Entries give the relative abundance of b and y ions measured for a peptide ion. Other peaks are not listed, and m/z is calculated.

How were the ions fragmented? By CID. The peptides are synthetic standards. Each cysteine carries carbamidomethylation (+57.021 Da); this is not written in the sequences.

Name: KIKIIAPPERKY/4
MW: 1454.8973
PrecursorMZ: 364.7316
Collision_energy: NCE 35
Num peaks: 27
182.081 30 y1
185.644 20 b3^2
199.111 50 y4^3
233.642 330 y3^2
242.186 50 b2
255.518 20 b7^3
263.813 50 y6^3
287.869 20 b8^3
298.728 40 b5^2
325.187 120 y8^3
334.247 20 b6^2
346.690 80 y5^2
370.281 30 b3
382.773 30 b7^2
395.216 999 y6^2
405.580 50 y10^3
430.735 599 y7^2
431.300 430 b8^2
443.275 290 y11^3
466.277 60 y3
483.365 20 b4
487.277 220 y8^2
495.821 60 b9^2
543.819 130 y9^2
607.866 20 y10^2
692.373 90 y5
789.425 20 y6

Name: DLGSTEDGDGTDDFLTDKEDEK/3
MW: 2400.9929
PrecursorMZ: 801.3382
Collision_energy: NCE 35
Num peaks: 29
229.118 20 b2
276.155 20 y2
286.140 40 b3
373.172 50 b4
474.219 20 b5
562.777 10 y9^2
603.262 30 b6
620.291 20 y10^2
648.320 20 y5
677.804 40 y11^2
718.289 40 b7
728.328 30 y12^2
756.839 70 y13^2
763.347 30 y6
775.310 20 b8
814.352 20 y14^2
842.863 190 y15^2
890.337 40 b9
900.376 290 y16^2
964.898 280 y17^2
1006.416 30 b19^2
1015.421 420 y18^2
1058.938 220 y19^2
1063.930 70 b20^2
1087.448 999 y20^2
1124.547 20 y9
1128.451 10 b21^2
1239.574 20 y10
1512.670 10 y13

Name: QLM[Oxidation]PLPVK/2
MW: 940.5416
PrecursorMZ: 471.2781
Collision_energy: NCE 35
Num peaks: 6
242.150 87 b2
343.234 391 y3
350.707 130 y6^2
389.185 87 b3
553.371 999 y5
700.406 130 y6

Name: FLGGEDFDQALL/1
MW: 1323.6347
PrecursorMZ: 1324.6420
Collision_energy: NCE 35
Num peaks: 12
444.282 20 y4
619.272 90 b6
706.377 40 y6
766.341 70 b7
881.368 180 b8
950.447 100 y8
1007.468 30 y9
1009.426 180 b9
1064.490 160 y10
1080.463 679 b10
1177.573 30 y11
1193.547 999 b11

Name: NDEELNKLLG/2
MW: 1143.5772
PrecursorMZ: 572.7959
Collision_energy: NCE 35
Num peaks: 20
189.123 110 y2
230.077 30 b2
302.207 20 y3
359.120 30 b3
422.196 30 b7^2
430.302 30 y4
458.261 20 y8^2
478.738 360 b8^2
488.162 60 b4
515.774 90 y9^2
535.280 999 b9^2
544.345 140 y5
601.246 50 b5
657.429 70 y6
715.289 80 b6
786.472 50 y7
843.384 120 b7
915.515 40 y8
956.468 929 b8
1030.542 20 y9

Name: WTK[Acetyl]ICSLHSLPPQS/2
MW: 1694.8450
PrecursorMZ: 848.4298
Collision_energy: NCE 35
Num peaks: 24
331.161 90 y3
383.198 10 y7^2
428.214 819 y4
439.740 20 y8^2
458.240 30 b3
571.324 30 b4
628.330 20 y6
683.353 20 b11^2
704.866 30 y12^2
731.354 110 b5
731.879 40 b12^2
765.389 50 y7
795.909 100 b13^2
818.387 20 b6
878.473 10 y8
931.471 30 b7
965.505 30 y9
1068.530 30 b8
1125.536 60 y10
1155.562 10 b9
1238.620 30 y11
1268.646 999 b10
1365.698 60 b11
1408.725 10 y12

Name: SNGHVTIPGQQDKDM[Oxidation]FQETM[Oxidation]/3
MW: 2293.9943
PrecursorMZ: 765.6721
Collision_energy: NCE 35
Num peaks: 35
267.101 100 y2
396.163 50 b4
495.231 20 b5
496.251 10 b10^2
524.202 50 y4
560.281 50 b11^2
588.731 20 y9^2
596.279 60 b6
617.794 50 b12^2
652.760 40 y10^2
671.271 100 y5
681.842 270 b13^2
709.363 200 b7
716.790 70 y11^2
739.355 140 b14^2
745.300 40 y12^2
793.827 200 y13^2
812.873 220 b15^2
818.306 20 y6
850.369 10 y14^2
863.437 10 b9
886.407 350 b16^2
900.893 10 y15^2
933.333 70 y7
950.436 799 b17^2
991.496 50 b10
1014.958 999 b18^2
1018.956 20 y17^2
1047.467 70 y18^2
1061.428 10 y8
1065.481 979 b19^2
1119.554 30 b11
1176.455 30 y9
1234.581 20 b12
1304.513 10 y10

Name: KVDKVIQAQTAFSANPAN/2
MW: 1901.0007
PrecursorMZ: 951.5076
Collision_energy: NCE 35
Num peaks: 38
301.151 320 y3
343.198 70 b3
415.194 140 y4
471.293 100 b4
486.231 30 y5
556.327 70 b10^2
570.361 160 b5
573.263 170 y6
591.846 70 b11^2
665.380 230 b12^2
683.445 380 b6
708.896 30 b13^2
720.331 360 y7
744.414 80 b14^2
780.412 20 y15^2
791.368 230 y8
801.436 889 b15^2
811.504 559 b7
837.926 30 y16^2
849.962 170 b16^2
882.541 490 b8
885.481 929 b17^2
887.460 80 y17^2
892.416 200 y9
1010.599 579 b9
1020.474 180 y10
1091.512 220 y11
1111.647 340 b10
1182.684 639 b11
1219.570 240 y12
1329.753 809 b12
1332.654 140 y13
1416.785 190 b13
1431.723 10 y14
1487.822 380 b14
1559.818 110 y15
1601.865 999 b15
1674.845 20 y16

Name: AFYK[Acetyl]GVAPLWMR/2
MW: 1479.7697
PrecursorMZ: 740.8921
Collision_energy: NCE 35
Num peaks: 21
306.159 90 y2
382.176 70 b3
492.239 100 y3
550.308 100 y9^2
552.282 280 b4
605.323 40 y4
609.303 150 b5
631.839 509 y10^2
702.376 999 y5
705.374 40 y11^2
708.372 609 b6
773.413 779 y6
779.409 629 b7
872.481 150 y7
876.461 20 b8
929.503 789 y8
989.545 80 b9
1099.608 130 y9
1175.625 160 b10
1262.671 30 y10
1306.665 60 b11

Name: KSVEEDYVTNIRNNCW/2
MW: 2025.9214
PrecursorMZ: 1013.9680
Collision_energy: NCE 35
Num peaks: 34
315.203 10 b3
365.128 30 y2
444.245 40 b4
479.171 20 y3
573.288 70 b5
593.214 20 y4
670.314 80 y10^2
688.315 450 b6
717.865 20 b12^2
749.315 629 y5
774.886 30 b13^2
831.908 130 b14^2
851.378 130 b7
856.870 10 y13^2
862.399 280 y6
906.404 30 y14^2
911.923 260 b15^2
949.921 20 y15^2
950.447 380 b8
976.442 380 y7
1051.494 100 b9
1077.489 999 y8
1165.537 80 b10
1176.558 430 y9
1278.621 210 b11
1339.621 709 y10
1434.722 80 b12
1454.648 240 y11
1548.765 40 b13
1583.691 160 y12
1662.808 30 b14
1712.733 100 y13
1811.802 40 y14
1898.834 70 y15

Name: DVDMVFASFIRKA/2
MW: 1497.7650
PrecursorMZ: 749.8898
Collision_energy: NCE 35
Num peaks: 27
215.103 10 b2
330.130 260 b3
374.251 90 y3
396.740 20 y7^2
461.170 190 b4
470.274 40 y8^2
487.335 100 y4
519.808 50 y9^2
560.238 160 b5
585.329 290 y10^2
634.404 190 y5
641.318 30 b11^2
642.842 250 y11^2
692.376 280 y12^2
705.366 80 b12^2
707.307 100 b6
721.436 440 y6
778.344 50 b7
792.473 380 y7
865.376 40 b8
939.541 999 y8
1012.444 30 b9
1038.609 230 y9
1125.529 20 b10
1169.650 40 y10
1281.630 80 b11
1284.677 40 y11

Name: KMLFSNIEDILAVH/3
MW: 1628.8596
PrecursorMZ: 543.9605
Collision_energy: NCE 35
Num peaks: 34
156.077 50 y1
187.117 10 b3^2
255.145 130 y2
260.143 20 b2
276.679 60 y5^2
326.182 529 y3
334.192 80 y6^2
361.189 30 b6^2
373.227 100 b3
398.714 110 y7^2
417.731 240 b7^2
439.266 999 y4
455.256 110 y8^2
482.252 470 b8^2
512.277 100 y9^2
520.295 180 b4
552.350 190 y5
555.793 50 y10^2
596.308 500 b10^2
607.327 70 b5
629.327 70 y11^2
652.850 559 b11^2
667.377 879 y6
685.869 30 y12^2
688.368 320 b12^2
721.370 310 b6
737.902 130 b13^2
751.390 60 y13^2
796.420 470 y7
834.454 250 b7
909.504 20 y8
963.497 100 b8
1078.524 130 b9
1191.608 30 b10

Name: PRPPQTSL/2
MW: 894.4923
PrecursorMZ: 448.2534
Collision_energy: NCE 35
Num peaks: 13
132.102 20 y1
219.134 110 y2
254.161 889 b2
288.666 50 b5^2
320.182 60 y3
339.190 30 b6^2
351.214 30 b3
382.706 260 b7^2
399.727 20 y7^2
576.325 190 b5
642.346 999 y6
677.373 190 b6
764.405 60 b7